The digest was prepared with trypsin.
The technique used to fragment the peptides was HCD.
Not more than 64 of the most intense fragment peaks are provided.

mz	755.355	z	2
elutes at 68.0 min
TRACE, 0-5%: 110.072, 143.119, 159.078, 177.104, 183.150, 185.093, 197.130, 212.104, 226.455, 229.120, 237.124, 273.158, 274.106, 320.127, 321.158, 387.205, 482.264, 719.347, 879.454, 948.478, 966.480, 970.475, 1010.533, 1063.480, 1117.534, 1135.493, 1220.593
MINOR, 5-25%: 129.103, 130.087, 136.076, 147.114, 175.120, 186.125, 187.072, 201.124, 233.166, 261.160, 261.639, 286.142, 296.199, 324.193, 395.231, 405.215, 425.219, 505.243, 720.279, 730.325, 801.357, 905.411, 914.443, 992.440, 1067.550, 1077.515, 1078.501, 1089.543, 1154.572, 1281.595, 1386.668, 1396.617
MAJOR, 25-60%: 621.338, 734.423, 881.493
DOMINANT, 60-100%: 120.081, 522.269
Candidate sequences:
  LDGFYIAPAFMDK plus a sodium ion in place of a proton (+21.982 Da), site not determined	fairly confident, 90%
Measured neutral mass: 1508.695 Da
Assignments: {"y1": 147.114, "y6": 730.325, "y7": 801.357, "y8": 914.443, "y9": 1077.515, "y11": 1281.595, "y12": 1396.617, "b2": 229.120, "b3": 286.142, "b9": 948.478, "y1-H2O": 129.103, "y1-NH3": 130.087, "a2": 201.124, "DGF internal": 320.127, "APAF internal": 387.205, "Imm-F": 120.081, "Imm-Y": 136.076}